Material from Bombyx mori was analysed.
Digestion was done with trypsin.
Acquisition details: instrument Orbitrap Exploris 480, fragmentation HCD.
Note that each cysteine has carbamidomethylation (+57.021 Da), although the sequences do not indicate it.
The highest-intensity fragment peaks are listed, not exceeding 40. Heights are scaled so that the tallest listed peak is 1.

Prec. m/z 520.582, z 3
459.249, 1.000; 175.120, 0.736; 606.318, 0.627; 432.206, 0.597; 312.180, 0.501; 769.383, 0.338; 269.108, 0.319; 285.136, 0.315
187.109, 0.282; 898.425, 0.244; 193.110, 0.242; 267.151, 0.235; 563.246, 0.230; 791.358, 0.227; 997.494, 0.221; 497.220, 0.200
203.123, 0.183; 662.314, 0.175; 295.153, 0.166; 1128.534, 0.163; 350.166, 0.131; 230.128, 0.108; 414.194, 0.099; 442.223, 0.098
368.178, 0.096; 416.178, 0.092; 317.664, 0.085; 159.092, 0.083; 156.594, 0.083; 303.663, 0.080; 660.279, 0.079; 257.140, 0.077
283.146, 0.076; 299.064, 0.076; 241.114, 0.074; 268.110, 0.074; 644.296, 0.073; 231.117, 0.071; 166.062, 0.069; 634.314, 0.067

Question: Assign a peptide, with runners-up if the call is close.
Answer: FFHMVEYFFHR
Confidence in the match: 0.95
Close rivals: nothing close

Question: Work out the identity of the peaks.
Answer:
m/z 156.59: y2++
m/z 175.12: y1
m/z 203.12: int(MV-CO)
m/z 230.13: y3++
m/z 231.12: int(MV)
m/z 241.11: int(HM-CO)
m/z 257.14: int(FH-CO)
m/z 267.15: a2
m/z 269.11: int(HM)
m/z 285.14: int(FH)
m/z 295.15: y2-NH3
m/z 303.66: y4++
m/z 312.18: y2
m/z 368.18: int(HMV)
m/z 414.19: b3-H2O
m/z 416.18: int(FHM)
m/z 432.21: b3
m/z 442.22: y3-NH3
m/z 459.25: y3
m/z 497.22: int(HMVE)
m/z 563.25: b4
m/z 606.32: y4
m/z 662.31: b5
m/z 769.38: y5
m/z 791.36: b6
m/z 898.43: y6
m/z 997.49: y7
m/z 1128.53: y8

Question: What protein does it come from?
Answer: glutamate dehydrogenase [NAD(P)(+)] (692939, Q2F5R4), residues 62 to 72.